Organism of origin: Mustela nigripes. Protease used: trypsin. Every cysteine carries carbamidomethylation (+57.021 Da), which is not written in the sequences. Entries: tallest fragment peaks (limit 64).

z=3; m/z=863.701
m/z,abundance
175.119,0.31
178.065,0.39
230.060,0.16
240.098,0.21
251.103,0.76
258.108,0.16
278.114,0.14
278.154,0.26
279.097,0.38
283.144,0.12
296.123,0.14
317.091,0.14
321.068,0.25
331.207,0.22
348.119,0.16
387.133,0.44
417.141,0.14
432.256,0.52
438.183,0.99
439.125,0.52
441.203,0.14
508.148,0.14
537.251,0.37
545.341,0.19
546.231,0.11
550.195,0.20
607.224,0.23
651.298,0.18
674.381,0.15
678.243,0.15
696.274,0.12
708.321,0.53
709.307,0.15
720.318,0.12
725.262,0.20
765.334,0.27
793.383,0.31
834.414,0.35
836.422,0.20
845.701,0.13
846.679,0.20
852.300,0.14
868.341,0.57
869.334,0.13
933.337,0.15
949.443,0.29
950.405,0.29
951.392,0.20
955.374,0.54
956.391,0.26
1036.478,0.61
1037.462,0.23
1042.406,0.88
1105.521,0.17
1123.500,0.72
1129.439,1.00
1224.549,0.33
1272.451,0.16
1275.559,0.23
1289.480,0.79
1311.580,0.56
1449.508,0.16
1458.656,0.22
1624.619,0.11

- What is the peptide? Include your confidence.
  - EQM(+15.99)YGAGGGTYFSTSSDCEITGVR	confident, 99%

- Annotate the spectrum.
  1123.50 = y10 | 1036.48 = y9 | 1311.58 = y12 | 432.26 = y4 | 387.13 = b3-H2O | 834.41 = y7 | 1224.55 = y11 | 175.12 = y1 | 949.44 = y8 | 607.22 = b5-H2O | 1458.66 = y13 | 331.21 = y3 | 240.10 = b2-H2O | 550.20 = b4-H2O | 545.34 = y5 | 258.11 = b2 | 678.24 = b6-H2O | 674.38 = y6 | 696.27 = b6

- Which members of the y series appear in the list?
  y1, y3, y4, y5, y6, y7, y8, y9, y10, y11, y12 and y13.